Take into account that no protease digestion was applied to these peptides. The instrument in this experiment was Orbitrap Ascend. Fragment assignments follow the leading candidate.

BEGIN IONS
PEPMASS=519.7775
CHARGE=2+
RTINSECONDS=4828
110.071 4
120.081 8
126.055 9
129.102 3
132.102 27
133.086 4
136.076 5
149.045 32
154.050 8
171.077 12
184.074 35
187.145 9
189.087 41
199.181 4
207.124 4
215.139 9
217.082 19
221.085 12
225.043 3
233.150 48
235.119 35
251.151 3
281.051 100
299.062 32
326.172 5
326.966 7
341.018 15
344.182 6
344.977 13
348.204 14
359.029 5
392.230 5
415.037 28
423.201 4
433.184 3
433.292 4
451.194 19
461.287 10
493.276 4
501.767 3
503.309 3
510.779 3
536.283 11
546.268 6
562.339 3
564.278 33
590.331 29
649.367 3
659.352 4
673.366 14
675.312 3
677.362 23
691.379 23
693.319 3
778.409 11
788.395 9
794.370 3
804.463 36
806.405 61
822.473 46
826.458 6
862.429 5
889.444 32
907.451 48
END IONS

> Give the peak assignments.
m/z 132.102: y1+
m/z 233.150: y2+
m/z 822.473: y7+
m/z 217.082: b2+
m/z 451.194: b4+
m/z 564.278: b5+
m/z 677.362: b6+
m/z 806.405: b7+
m/z 907.451: b8+
m/z 215.139: y2-H2O+
m/z 344.182: y3-H2O+
m/z 804.463: y7-H2O+
m/z 433.184: b4-H2O+
m/z 546.268: b5-H2O+
m/z 659.352: b6-H2O+
m/z 788.395: b7-H2O+
m/z 889.444: b8-H2O+
m/z 189.087: a2+
m/z 423.201: a4+
m/z 536.283: a5+
m/z 649.367: a6+
m/z 778.409: a7+
m/z 207.124: int. PH-CO
m/z 235.119: int. PH
m/z 251.151: int. HI
m/z 348.204: int. PHI
m/z 461.287: int. PHIL
m/z 493.276: int. HILE
m/z 590.331: int. PHILE
m/z 691.379: int. PHILET
m/z 110.071: imm. H

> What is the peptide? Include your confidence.
SEPHILETL
Chance of being right: 99%
Other possibilities: n/a

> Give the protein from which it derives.
Protein SON (SON, P18583), residues 197 to 205.

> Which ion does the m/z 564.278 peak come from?
Identity of m/z 564.278: b5+ - the first 5 residues (SEPHI), charge 1+.